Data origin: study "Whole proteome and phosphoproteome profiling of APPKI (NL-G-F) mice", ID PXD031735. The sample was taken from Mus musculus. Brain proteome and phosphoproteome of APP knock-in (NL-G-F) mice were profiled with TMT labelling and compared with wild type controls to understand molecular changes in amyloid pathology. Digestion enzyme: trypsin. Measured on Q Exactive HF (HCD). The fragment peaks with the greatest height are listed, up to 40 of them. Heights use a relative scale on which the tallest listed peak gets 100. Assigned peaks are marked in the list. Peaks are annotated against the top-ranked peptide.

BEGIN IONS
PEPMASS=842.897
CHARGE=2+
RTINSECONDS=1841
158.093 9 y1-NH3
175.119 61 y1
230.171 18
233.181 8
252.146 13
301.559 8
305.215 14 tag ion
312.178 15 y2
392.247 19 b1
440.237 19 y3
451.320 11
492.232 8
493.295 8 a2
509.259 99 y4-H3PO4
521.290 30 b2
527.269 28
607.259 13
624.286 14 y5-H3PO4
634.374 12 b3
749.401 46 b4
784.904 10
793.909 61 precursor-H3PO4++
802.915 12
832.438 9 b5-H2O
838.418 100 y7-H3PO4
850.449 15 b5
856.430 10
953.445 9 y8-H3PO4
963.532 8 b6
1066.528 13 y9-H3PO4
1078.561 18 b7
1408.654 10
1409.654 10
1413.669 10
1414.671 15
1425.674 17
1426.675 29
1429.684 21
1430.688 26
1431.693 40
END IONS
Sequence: [TMTpro]-SELDTIDS[Phospho]QHR
Probability correct: 99%
Close rivals: none
Formula: C60[13C]7H111N18[15N]2O28P
Bonds covered: 10 of 10
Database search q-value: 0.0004
Precursor neutral mass: 1683.779 Da
Residues the ladder does not order: none